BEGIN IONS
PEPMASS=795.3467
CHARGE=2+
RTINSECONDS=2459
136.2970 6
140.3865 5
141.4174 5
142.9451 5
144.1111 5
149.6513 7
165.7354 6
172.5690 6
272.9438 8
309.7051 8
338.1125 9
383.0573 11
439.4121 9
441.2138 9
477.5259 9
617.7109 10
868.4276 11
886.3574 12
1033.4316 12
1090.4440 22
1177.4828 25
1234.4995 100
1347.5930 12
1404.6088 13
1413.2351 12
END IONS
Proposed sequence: NAGIGSGFSNDMYEK (secure, 99%)
Mods: none; Calculated mass: 1588.6828 Da; Error: -2.5 ppm; Matched intensity: 58%; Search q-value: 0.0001; Protein's organism: Staphylococcus aureus; Precursor neutral mass: 1588.679 Da; Order not shown by the fragments: N1-A2, S9-K15
Assigned peaks: 1234.4995 is y(11), 1177.4828 is y(10), 1090.4440 is y(9), 1404.6088 is y(13), 1033.4316 is y(8), 1347.5930 is y(12), 886.3574 is y(7)

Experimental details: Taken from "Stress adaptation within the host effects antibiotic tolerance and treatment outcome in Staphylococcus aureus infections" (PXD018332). The sample derives from Staphylococcus aureus. Digestion of the proteins employed trypsin. Note that the instrument was Q Exactive.